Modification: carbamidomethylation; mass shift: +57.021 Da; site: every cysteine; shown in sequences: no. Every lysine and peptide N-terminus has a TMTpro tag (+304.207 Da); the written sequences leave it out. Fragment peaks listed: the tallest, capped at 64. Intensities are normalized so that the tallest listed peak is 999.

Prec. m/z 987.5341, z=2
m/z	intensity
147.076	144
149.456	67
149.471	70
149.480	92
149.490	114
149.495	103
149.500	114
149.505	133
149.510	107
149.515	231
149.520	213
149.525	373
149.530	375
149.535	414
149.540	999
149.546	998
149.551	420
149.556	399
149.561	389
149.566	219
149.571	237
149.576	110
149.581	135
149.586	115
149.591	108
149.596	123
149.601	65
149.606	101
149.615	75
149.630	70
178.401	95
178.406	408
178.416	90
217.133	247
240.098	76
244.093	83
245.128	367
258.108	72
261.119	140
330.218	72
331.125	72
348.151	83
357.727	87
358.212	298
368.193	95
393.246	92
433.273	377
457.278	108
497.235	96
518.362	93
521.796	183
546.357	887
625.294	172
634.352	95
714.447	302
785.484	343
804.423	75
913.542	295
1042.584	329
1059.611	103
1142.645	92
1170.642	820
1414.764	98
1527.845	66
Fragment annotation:
546.357	b2
1170.642	b8
433.273	b1
785.484	b5
1042.584	b7
714.447	b4
358.212	int(PFI)
913.542	b6
625.294	int(PAAQEQ)
147.076	y1
261.119	y2
457.278	int(PFIV)
1414.764	b10
497.235	int(PAAQE)
368.193	int(PAAQ)
518.362	a2
1142.645	a8
244.093	y2-NH3
348.151	y3
804.423	y7
331.125	y3-NH3
1527.845	b11
Peptide matches:
1. QIPAAQEQPFIVSNQ | 99%
Elemental formula: C82[13C]7H141N21[15N]2O27
Calculated monoisotopic mass: 1973.0543 Da
Matched intensity: 36%
Bond coverage: 12 of 14
Source protein: Integrin alpha-2 (ITGA2, P17301)
Position in protein: 805-819
Organism: Homo sapiens
Measured neutral mass: 1973.054 Da
Specificity: one end was not made by the enzyme

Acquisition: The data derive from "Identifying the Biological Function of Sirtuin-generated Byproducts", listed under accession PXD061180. organism=Homo sapiens. Conditions of this sample: strain: HCT116; material: cell lysate; extract: soluble fraction after 48-58 °C heat gradient; multiplexed treatments: water control, O-acetyl-ADP-ribose, ADP-ribose, nicotinamide, NAD, AMP (1 mM each). Protease: trypsin. Instrument: Orbitrap Fusion Lumos (fragmentation by HCD).